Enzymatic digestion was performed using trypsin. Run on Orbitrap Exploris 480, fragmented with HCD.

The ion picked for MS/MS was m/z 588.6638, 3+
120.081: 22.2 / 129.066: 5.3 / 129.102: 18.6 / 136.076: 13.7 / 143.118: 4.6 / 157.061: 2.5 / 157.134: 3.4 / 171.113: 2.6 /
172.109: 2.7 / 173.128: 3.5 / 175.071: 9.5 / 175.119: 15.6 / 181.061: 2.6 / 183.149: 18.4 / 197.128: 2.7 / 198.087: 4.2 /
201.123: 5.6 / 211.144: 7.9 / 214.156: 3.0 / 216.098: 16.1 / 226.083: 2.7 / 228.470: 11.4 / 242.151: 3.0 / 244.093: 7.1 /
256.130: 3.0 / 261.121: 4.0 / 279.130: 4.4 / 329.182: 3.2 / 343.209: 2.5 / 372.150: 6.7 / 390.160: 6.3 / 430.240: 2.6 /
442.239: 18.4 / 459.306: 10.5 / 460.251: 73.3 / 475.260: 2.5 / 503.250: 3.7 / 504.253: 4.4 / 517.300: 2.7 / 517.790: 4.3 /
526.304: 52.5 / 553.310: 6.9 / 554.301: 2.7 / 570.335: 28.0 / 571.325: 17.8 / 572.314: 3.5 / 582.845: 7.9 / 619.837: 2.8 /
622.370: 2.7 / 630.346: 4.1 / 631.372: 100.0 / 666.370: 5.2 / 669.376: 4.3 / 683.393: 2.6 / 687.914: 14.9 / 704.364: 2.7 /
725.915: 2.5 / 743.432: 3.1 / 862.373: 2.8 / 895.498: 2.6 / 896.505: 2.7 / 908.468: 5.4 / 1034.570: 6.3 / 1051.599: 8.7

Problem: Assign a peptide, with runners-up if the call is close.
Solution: SSSQLPIPSAIPRPASR
Estimated confidence: 0.99

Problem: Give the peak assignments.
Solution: 157.061 = b2-H2O, 175.071 = b2, 175.119 = y1, 183.149 = int(LP-CO), 198.087 = int(SQ-H2O), 211.144 = int(LP), 214.156 = int(QL-CO), 216.098 = int(SQ), 242.151 = int(QL), 244.093 = b3-H2O, 256.130 = int(PSA), 329.182 = int(SQL), 372.150 = b4-H2O, 390.160 = b4, 430.240 = y4, 503.250 = b5, 517.300 = y10-H2O(2+), 517.790 = y10-NH3(2+), 526.304 = y10(2+), 582.845 = y11(2+), 622.370 = y12-H2O(2+), 631.372 = y12(2+), 666.370 = y6-NH3, 683.393 = y6, 687.914 = y13(2+), 743.432 = y14-NH3(2+), 1034.570 = y10-NH3, 1051.599 = y10

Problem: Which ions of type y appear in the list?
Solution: y1, y4, y6, y10, y11, y12 and y13.